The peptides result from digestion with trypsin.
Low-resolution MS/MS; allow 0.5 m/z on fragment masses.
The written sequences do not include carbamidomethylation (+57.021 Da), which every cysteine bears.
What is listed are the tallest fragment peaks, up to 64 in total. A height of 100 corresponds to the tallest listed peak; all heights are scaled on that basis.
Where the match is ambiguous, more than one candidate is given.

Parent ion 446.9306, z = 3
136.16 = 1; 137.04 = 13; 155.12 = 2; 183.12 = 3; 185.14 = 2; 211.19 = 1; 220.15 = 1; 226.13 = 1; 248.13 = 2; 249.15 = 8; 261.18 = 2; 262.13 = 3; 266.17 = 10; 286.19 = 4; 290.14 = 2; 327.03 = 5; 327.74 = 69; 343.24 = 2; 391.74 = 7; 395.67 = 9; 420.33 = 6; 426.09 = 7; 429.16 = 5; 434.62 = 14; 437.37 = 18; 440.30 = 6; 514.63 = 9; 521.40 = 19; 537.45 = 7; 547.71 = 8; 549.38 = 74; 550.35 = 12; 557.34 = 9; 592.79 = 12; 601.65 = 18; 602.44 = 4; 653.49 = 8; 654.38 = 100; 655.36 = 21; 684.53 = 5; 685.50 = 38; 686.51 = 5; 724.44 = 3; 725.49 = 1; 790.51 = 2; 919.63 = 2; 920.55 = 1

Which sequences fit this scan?
VR(+10.01)PSVK(+8.01)PICEK(+8.01) 99%

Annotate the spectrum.
y1 = 155.12, y4 = 557.34, y5 = 654.38, y5²⁺ = 327.74, y6 = 790.51, y9²⁺ = 537.45, b5 = 549.38, b6 = 685.50, b7²⁺ = 391.74, b10²⁺ = 592.79, b2-NH3 = 249.15, a5 = 521.40, y6²⁺ or b10³⁺ = 395.67, b5+i = 550.35, y5+i = 655.36, b6+i = 686.51